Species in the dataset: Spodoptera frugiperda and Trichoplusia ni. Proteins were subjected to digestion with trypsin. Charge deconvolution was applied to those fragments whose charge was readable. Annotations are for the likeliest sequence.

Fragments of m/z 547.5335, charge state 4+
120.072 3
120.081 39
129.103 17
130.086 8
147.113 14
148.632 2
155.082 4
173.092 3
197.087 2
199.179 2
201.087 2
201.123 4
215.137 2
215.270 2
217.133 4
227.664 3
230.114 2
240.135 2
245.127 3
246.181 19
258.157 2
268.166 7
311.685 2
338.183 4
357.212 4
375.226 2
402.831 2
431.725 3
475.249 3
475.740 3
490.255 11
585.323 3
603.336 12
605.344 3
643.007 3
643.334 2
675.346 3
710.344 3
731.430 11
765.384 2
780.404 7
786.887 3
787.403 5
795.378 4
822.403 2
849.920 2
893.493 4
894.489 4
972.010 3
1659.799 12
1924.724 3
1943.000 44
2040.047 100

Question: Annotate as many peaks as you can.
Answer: 120.081 [F immonium]; 129.103 [y1-H2O]; 130.086 [y1-NH3]; 147.113 [y1]; 155.082 [PG internal]; 201.123 [LS internal]; 217.133 [a2]; 230.114 [TQ internal]; 245.127 [b2]; 246.181 [y2]; 268.166 [PGL internal]; 338.183 [LSH internal]; 357.212 [y3-H2O]; 375.226 [y3]; 431.725 [b8-H2O²⁺]; 490.255 [y4]; 585.323 [y5-H2O]; 603.336 [y5]; 605.344 [PGLLSH internal]; 731.430 [y6]; 786.887 [y13²⁺]; 972.010 [y17²⁺]; 1659.799 [y14]; 1943.000 [y17]; 2040.047 [y18]

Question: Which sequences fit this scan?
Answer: FPGLLSHQESMTQKIDEVK [almost certain]

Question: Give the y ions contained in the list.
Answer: y1, y2, y3, y4, y5, y6, y13, y14, y17 and y18.